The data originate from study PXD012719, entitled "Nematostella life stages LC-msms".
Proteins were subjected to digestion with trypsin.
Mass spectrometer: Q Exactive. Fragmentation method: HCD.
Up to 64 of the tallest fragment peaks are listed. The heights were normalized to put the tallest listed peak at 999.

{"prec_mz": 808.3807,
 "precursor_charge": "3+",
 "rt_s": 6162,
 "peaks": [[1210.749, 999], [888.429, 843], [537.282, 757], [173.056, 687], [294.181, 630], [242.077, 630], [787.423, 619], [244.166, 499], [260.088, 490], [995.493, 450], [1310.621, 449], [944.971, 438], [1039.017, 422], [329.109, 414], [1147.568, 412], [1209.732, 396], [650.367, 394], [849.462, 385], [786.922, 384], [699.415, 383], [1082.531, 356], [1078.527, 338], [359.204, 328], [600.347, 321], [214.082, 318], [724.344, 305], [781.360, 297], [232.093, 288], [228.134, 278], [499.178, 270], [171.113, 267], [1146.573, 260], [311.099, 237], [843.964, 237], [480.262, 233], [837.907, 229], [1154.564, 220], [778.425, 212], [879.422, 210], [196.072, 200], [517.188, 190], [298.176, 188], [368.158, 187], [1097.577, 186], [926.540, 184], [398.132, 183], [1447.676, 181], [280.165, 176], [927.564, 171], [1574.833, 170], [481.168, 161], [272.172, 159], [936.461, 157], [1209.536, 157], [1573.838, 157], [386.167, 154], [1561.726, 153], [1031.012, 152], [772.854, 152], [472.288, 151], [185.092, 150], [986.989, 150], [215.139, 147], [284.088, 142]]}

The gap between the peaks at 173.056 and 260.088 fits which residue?
The gap is 87.032, which matches serine (S), residue mass 87.032.

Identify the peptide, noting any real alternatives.
DGSSSTITLNHTMNDAQIGWFK (very high)

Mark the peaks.
  171.113 int. IG
  173.056 b2
  215.139 int. TI
  228.134 int. LN
  232.093 a3
  242.077 b3-H2O
  260.088 b3
  294.181 y2
  329.109 b4-H2O
  480.262 y3
  517.188 b6-H2O
  537.282 y4
  650.367 y5
  724.344 y12^2
  772.854 y13-NH3^2
  778.425 y6
  781.360 y13^2
  837.907 y14^2
  849.462 y7
  879.422 y15-H2O^2
  888.429 y15^2
  936.461 y16-NH3^2
  944.971 y16^2
  986.989 y17-NH3^2
  995.493 y17^2
  1039.017 y18^2
  1078.527 y9
  1082.531 y19^2
  1154.564 y21^2
  1310.621 y11
  1447.676 y12
  1561.726 y13

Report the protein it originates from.
aconitate hydratase (NEMVEDRAFT_v1g179073, A7RKR4), residues 649 to 670.

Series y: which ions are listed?
y2, y3, y4, y5, y6, y7, y9, y11, y12, y13, y14, y15, y16, y17, y18, y19 and y21.

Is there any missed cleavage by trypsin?
Missed sites: 0.

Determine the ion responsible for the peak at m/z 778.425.
The peak at m/z 778.425 belongs to y6, i.e. the last 6 residues (QIGWFK), charge 1+.